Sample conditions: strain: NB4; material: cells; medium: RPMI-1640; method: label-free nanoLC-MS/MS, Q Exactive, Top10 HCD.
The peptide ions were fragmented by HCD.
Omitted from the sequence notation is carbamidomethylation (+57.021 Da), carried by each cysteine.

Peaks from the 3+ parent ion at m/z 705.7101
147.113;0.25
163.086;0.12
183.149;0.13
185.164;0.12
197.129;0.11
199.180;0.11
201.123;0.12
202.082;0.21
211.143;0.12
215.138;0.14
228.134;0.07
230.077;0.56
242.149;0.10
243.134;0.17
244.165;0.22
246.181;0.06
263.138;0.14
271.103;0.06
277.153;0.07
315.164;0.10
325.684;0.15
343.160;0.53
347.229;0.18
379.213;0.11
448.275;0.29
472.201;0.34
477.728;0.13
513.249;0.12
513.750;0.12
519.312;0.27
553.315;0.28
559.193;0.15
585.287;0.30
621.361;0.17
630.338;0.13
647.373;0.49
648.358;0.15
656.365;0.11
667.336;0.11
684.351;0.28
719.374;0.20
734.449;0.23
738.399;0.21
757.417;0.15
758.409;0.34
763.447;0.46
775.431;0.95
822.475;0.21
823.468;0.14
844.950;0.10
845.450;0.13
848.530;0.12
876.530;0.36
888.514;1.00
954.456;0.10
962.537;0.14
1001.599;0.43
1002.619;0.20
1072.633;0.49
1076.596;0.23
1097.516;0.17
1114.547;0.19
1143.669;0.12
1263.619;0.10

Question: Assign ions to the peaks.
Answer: y(1) +K 147.11, y(2) +V 246.18, y(3) +T 347.23, y(4) +T 448.28, y(5) +A 519.31, y(6) +Q 647.37, y(7) +Q 775.43, y(8) +I 888.51, y(9) +L 1001.60, y(10) +A 1072.63, y(11) +A 1143.67, y(16)^2 822.48, b(2) +ND 230.08, b(3) +I 343.16, b(4) +E 472.20, b(5) +L 585.29, b(6) +V 684.35, b(11) 1114.55, y(6)-NH3 630.34, y(7)-H2O 757.42, y(7)-NH3 758.41, y(7)-H2O^2 379.21, b(6)-NH3 667.34, b(9)-H2O 954.46, b(11)-NH3 1097.52, a(2) 202.08, a(3) 315.16, a(6) 656.37, int TV 201.12, int IE-CO 215.14, int IQ 242.15, int IE 243.13

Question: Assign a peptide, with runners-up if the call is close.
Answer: NDIELVSNSAALIQQATTVK
Confidence in the match: high